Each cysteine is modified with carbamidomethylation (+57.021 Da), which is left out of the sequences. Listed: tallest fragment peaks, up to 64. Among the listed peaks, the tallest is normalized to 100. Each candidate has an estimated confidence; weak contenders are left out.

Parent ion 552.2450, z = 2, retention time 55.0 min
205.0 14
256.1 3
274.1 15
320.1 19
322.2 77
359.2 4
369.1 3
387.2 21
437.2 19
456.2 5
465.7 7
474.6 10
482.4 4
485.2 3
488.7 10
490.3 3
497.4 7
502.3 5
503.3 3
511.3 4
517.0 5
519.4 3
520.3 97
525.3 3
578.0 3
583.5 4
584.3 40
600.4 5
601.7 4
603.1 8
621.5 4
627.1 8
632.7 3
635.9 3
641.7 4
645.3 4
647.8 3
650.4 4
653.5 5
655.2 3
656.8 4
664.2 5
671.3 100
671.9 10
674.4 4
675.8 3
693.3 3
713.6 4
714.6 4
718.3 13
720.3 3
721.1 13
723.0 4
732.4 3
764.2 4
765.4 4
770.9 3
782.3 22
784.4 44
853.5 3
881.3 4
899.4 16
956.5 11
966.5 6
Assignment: M(ox)GS(fo)ISFDFR
Estimated probability: 90%
Monoisotopic mass: 1102.4753 Da; Precursor mass error: +0.1 ppm; Bonds covered: 7 of 8; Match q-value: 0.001; Neutral mass: 1102.475 Da
Explained peaks: 205.0 (b2), 320.1 (b3), 322.2 (y2), 437.2 (y3), 502.3 (b5-H2O), 520.3 (b5), 584.3 (y4), 671.3 (y5), 764.2 (b7-H2O), 782.3 (b7), 784.4 (y6), 899.4 (y7), 956.5 (y8)

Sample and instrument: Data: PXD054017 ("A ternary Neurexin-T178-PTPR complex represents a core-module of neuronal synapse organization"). The study's record names Mus musculus and Rattus norvegicus. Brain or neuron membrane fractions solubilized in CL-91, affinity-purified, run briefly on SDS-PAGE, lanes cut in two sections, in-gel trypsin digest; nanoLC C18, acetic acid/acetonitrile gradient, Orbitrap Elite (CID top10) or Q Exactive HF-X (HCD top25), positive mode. Sample conditions: material: brain membrane fraction; treatment: affinity purification with anti-NRX3; method: Orbitrap Elite, CID top10. Digest: trypsin. Fragments were measured at unit resolution, so match them within 0.5 m/z.